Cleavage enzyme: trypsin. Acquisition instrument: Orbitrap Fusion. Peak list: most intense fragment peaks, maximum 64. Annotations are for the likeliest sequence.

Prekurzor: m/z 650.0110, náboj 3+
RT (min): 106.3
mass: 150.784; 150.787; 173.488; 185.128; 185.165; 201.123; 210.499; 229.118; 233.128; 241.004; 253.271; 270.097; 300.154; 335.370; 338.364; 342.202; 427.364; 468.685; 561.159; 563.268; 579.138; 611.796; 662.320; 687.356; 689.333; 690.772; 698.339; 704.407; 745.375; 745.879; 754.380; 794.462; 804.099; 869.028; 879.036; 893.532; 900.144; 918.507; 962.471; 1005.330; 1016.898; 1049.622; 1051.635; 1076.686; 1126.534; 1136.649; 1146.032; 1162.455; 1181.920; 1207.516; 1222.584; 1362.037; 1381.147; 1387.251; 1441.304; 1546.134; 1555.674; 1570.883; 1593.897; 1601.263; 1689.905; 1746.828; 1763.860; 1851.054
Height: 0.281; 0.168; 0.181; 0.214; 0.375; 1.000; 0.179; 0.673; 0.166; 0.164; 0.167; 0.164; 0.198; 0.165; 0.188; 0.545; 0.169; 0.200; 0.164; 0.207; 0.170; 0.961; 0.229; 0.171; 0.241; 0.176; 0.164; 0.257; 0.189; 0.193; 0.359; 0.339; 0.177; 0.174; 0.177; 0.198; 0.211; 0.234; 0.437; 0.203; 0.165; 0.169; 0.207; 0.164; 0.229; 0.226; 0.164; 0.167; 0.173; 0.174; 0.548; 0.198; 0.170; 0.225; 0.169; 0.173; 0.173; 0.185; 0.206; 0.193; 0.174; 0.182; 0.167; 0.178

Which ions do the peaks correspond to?
687.36 (y5), 962.47 (y8 +STS), 563.27 (y9++ +Y), 1222.58 (y10 +P), 611.80 (y10++), 662.32 (y11++ +T), 754.38 (y13++ +IA), 229.12 (b2 +DI), 342.20 (b3 +L), 745.38 (y13-H2O++), 201.12 (a2), 745.88 (y13-H2O++ 13C)

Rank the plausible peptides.
* DILVIATPYSTSFDHLR, probability 99%